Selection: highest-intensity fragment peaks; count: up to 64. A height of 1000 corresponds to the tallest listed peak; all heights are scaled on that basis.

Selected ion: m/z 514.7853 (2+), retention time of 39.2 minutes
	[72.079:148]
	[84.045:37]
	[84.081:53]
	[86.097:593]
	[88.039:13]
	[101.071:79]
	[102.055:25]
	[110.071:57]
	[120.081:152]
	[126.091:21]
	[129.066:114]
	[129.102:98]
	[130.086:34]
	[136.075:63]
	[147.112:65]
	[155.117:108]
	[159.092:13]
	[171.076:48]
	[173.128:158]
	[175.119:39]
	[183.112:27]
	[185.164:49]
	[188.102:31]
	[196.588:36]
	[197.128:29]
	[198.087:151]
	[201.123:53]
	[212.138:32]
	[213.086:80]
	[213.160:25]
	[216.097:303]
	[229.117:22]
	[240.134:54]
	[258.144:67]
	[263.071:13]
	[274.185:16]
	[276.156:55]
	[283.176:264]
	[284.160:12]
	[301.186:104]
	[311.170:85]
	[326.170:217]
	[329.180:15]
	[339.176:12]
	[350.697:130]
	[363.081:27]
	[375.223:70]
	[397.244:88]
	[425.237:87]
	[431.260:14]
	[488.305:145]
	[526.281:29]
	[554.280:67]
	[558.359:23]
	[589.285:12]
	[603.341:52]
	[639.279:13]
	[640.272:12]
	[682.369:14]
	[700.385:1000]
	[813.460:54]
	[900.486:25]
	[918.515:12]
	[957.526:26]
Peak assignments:
| m/z | ion |
|---|---|
| 147.11 | y1 +K |
| 276.16 | y2 +E |
| 375.22 | y3 +V |
| 488.31 | y4 +L |
| 603.34 | y5 +D |
| 700.39 | y6 +P |
| 350.70 | y6 2+ |
| 813.46 | y7 +L |
| 957.53 | y9 +GS |
| 129.07 | b2 +AG |
| 216.10 | b3 +S |
| 329.18 | b4 +L |
| 129.10 | y1-H2O |
| 130.09 | y1-NH3 |
| 258.14 | y2-H2O |
| 682.37 | y6-H2O |
| 198.09 | b3-H2O |
| 311.17 | b4-H2O |
| 101.07 | a2 |
| 188.10 | a3 |
| 301.19 | a4 |
| 173.13 | int SL-CO |
| 183.11 | int SL-H2O |
| 185.16 | int LV-CO |
| 201.12 | int SL |
| 213.09 | int PD |
| 213.16 | int LV |
| 229.12 | int DL |
| 326.17 | int LPD |
| 425.24 | int PDLV |
| 554.28 | int PDLVE |
| 72.08 | imm V |
| 84.05 | imm E-H2O |
| 84.08 | imm K-NH3 |
| 86.10 | imm L/I |
| 88.04 | imm D |
| 102.06 | imm E |
Peptide call: AGSLPDLVEK 0.99
PTMs: none; Precursor error: +1.0 ppm; Protein match: Pathogen-related protein (SMACR_04517, A0A8S8ZL41); Protein positions: 68-77; Taxon: Sordaria macrospora; Observed mass: 1027.556 Da; Order not shown by the fragments: none

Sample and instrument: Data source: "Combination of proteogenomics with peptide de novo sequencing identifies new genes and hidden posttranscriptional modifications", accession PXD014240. Source organism: Sordaria macrospora. Recorded for this sample: strain: R19027 (wild type); genotype: wild type; genome: PRJNA391581; material: mycelium; time: 7 days; medium: BMM liquid medium; method: trypsin digestion, pH 8. The digest was prepared with trypsin.